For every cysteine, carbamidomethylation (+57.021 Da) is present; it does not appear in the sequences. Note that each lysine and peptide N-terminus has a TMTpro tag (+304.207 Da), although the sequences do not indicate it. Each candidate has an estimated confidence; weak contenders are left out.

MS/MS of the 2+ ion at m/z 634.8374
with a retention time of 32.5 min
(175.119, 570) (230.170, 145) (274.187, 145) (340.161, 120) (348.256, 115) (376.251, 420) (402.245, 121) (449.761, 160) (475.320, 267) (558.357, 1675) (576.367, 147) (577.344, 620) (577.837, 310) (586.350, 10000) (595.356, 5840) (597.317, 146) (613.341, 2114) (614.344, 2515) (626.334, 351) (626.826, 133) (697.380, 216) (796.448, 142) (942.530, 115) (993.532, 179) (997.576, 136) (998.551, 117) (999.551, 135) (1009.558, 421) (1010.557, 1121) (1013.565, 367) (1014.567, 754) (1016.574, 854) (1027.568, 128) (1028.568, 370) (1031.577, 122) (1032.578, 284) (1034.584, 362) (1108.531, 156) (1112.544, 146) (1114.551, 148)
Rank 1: AVT[Phospho]PNQVR
Match confidence: firm
Mods: phosphorylation on T3 | Monoisotopic mass: 1267.6610 Da | Cleavages seen: 6 of 7 | Protein: [F-actin]-monooxygenase MICAL1 (MICAL1, Q8TDZ2) | Residues: 473-480 | Order not fixed by the main ion series: P4-N5
Peaks accounted for: {"175.119": "y1", "274.187": "y2", "402.245": "y3", "613.341": "y5", "376.251": "b1", "475.320": "b2", "558.357": "b3-H3PO4", "348.256": "a1"}

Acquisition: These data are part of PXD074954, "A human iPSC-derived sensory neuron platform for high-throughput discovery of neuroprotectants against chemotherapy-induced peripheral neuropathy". Organism of origin: Homo sapiens. Experimental condition: run type: fraction series; extract: Fe-NTA phosphopeptide enrichment; fraction: 21. Protease for the digest: trypsin. Acquired on Orbitrap Ascend with HCD.